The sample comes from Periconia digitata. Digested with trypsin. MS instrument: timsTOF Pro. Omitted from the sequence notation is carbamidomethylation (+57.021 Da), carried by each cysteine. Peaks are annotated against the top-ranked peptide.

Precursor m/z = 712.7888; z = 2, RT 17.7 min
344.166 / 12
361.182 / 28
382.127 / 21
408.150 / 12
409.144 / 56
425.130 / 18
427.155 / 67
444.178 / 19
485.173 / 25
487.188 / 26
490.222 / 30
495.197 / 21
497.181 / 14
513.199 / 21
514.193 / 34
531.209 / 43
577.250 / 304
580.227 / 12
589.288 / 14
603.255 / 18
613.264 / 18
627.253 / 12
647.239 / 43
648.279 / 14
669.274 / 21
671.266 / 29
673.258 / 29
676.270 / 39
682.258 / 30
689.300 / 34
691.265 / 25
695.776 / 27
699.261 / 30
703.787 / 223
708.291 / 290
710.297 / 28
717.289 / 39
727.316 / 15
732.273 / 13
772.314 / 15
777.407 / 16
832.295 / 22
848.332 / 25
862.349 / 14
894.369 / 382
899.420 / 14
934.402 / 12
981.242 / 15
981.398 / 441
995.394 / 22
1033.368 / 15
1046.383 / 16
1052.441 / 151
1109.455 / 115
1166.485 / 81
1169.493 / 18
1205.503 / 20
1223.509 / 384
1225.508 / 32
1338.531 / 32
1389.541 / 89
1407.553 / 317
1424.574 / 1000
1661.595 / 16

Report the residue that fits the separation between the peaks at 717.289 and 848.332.
Subtraction gives 131.043, which matches the residue mass of methionine (M) (131.040).

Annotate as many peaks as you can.
mz,ion
361.182,y3 +ADR
490.222,y4 +E
577.250,y5 +S
708.291,y6 +M
894.369,y7 +W
981.398,y8 +S
1052.441,y9 +A
1109.455,y10 +G
1166.485,y11 +G
1223.509,y12 +G
669.274,y13^2+ +N
444.178,b6
531.209,b7 +S
717.289,b8 +W
848.332,b9 +M
691.265,y6-NH3
1205.503,y12-H2O
603.255,y12-H2O^2+
427.155,b6-NH3
513.199,b7-H2O
514.193,b7-NH3
1046.383,b11-H2O
703.787,parent-H2O^2+
1424.574,parent

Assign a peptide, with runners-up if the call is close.
SNGGGASWMSEADR
Confidence: 99%

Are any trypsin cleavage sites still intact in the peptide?
Missed sites: 0.

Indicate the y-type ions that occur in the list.
y3, y4, y5, y6, y7, y8, y9, y10, y11, y12 and y13.